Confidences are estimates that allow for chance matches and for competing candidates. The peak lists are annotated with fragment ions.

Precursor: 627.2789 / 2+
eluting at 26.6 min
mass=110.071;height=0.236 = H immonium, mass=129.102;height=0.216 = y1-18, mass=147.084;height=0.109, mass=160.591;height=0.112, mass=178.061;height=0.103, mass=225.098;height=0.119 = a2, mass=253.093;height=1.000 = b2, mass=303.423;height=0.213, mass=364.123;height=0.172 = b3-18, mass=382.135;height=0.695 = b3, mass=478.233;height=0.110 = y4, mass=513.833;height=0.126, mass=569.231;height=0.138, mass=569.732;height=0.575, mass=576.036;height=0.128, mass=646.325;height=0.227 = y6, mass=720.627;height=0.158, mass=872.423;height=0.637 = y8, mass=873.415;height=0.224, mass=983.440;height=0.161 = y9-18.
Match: DHEPEPAMAEK (fairly confident, 90%)
Theoretical neutral mass: 1252.5394 Da | Bonds covered: 4 of 10 | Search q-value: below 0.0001 | Protein's organism: Bacillus atrophaeus | Order taken from the database: D1-H2, P4-E5, P6-A7, M8-K11

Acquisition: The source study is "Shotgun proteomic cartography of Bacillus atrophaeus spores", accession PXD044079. Organism(s): Bacillus atrophaeus ATCC 9372. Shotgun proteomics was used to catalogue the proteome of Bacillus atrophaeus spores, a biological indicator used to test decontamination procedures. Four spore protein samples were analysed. Sample details: strain: ATCC 9372; material: spores; extract: SDS-PAGE single band, trypsin digest. The proteins had been digested by trypsin. The peptides were measured on Q Exactive HF.